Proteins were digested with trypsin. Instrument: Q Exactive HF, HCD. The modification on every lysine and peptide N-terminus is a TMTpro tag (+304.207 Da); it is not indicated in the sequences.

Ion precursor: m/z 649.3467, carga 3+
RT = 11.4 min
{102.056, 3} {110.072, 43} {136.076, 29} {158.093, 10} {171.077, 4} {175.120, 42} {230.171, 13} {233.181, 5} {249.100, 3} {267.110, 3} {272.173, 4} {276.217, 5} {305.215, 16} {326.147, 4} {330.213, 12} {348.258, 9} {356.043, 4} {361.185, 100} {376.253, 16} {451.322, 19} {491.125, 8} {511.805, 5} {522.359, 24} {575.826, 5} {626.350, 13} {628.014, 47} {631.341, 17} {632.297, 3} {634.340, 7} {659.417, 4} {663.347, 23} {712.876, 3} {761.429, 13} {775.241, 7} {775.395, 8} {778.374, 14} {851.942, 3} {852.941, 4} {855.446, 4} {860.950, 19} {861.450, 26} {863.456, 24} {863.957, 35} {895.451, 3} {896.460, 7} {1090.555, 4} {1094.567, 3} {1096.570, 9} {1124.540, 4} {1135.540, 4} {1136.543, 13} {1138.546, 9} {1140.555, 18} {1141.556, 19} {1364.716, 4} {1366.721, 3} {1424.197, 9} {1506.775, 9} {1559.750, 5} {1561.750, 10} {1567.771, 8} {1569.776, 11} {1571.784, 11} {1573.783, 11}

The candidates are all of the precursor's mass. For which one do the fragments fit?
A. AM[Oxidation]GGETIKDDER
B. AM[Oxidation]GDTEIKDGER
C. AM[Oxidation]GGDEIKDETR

Option B, AM[Oxidation]GDTEIKDGER. Matched b and y ions by option: 3 for A, 6 for B and 3 for C.

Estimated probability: 99%
Peak assignments:
- 175.120: y1
- 361.185: y3
- 575.826: y7^2
- 626.350: y8^2
- 1366.721: y9
- 376.253: b1
- 158.093: y1-NH3
- 1506.775: y11-CH4SO
- 631.341: b4-CH4SO
- 778.374: b5-H2O
- 348.258: a1
- 628.014: prec-CH4SO^3
- 102.056: imm E
- 305.215: whole tag